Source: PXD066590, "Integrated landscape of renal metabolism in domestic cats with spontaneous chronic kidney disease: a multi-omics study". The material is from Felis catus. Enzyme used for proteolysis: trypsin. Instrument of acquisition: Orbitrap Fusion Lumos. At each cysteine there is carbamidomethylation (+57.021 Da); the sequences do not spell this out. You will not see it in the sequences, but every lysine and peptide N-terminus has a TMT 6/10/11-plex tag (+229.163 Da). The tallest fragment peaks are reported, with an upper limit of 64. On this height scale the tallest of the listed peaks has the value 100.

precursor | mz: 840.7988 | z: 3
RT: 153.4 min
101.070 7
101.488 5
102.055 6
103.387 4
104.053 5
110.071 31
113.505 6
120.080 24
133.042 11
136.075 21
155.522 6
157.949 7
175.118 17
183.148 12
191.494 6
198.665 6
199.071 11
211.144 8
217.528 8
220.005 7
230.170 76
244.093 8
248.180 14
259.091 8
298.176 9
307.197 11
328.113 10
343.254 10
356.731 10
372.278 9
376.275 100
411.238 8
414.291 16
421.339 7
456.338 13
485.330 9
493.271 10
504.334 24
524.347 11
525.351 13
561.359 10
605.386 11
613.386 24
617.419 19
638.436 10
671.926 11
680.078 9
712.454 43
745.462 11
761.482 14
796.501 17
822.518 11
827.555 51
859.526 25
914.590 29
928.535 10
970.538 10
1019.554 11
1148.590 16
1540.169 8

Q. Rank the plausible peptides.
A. ALAQVFCEESELSPLLQK (prob. 99%)

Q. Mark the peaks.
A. y1 376.275 | y2 504.334 | y3 617.419 | y5 827.555 | y6 914.590 | b2 414.291 | b3 485.330 | b4 613.386 | b5 712.454 | b6 859.526 | b7 1019.554 | b8 1148.590 | int. PL-CO 183.148 | int. PL 211.144 | int. EE 259.091 | int. LSP 298.176 | Q immonium 101.070 | E immonium 102.055 | F immonium 120.080 | C(cam) immonium 133.042 | cleaved tag 230.170

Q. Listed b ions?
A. b2, b3, b4, b5, b6, b7 and b8.

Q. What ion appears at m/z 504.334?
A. The ion at m/z 504.334 is y2, corresponding to the last 2 residues (QK), charge 1+.